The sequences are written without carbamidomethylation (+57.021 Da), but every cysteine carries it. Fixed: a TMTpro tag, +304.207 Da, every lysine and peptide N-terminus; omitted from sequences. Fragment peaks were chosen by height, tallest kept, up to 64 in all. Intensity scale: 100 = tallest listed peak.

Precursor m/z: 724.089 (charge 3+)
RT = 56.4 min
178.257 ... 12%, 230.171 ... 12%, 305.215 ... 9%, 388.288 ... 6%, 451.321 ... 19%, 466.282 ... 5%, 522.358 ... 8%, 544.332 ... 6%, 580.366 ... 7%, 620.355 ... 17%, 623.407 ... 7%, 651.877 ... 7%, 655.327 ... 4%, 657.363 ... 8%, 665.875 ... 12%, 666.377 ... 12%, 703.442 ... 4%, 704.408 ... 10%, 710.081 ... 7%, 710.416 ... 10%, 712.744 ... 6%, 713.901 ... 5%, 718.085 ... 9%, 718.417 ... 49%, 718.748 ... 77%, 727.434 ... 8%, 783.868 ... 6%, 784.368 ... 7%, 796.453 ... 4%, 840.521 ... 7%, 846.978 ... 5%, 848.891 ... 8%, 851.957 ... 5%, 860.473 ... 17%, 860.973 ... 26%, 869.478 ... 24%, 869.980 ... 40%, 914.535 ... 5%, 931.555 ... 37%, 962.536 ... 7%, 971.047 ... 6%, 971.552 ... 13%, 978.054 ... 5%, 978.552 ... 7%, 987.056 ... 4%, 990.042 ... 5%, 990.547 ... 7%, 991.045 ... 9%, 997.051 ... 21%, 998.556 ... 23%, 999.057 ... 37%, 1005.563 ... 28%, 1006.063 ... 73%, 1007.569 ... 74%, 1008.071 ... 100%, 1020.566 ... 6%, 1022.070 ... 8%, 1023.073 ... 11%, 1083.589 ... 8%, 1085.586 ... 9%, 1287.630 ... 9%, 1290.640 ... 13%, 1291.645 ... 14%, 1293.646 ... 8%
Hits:
1. LRELDRNELFEK | very strong
Modified residues: only the fixed ones
Formula: C84[13C]14H162N22[15N]4O28
Theoretical neutral mass: 2169.2403 Da
Bonds covered: 7 of 11
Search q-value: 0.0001
Measured neutral mass: 2169.245 Da
Residues whose order the peaks leave open: L1-E3, L4-D5, N7-E8
Labelled peaks: 305.22 -> tag ion, 451.32 -> y1, 466.28 -> b5^2, 544.33 -> b6^2, 580.37 -> y2, 620.36 -> y7^2, 657.36 -> b8-NH3^2, 665.88 -> b8^2, 666.38 -> b8^2 M+1, 703.44 -> b3, 713.90 -> b9-NH3^2, 718.09 -> precursor-H2O^3, 718.42 -> precursor-NH3^3, 718.75 -> precursor-NH3^3 M+1, 727.43 -> y3, 840.52 -> y4, 851.96 -> b11-NH3^2, 860.47 -> b11^2, 860.97 -> b11^2 M+1, 914.54 -> b5-NH3, 931.56 -> b5

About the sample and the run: The sample material stems from Mus musculus. Sample conditions: material: heart. The sample was digested using trypsin. Fragmentation by HCD; spectra measured on Orbitrap Fusion Lumos.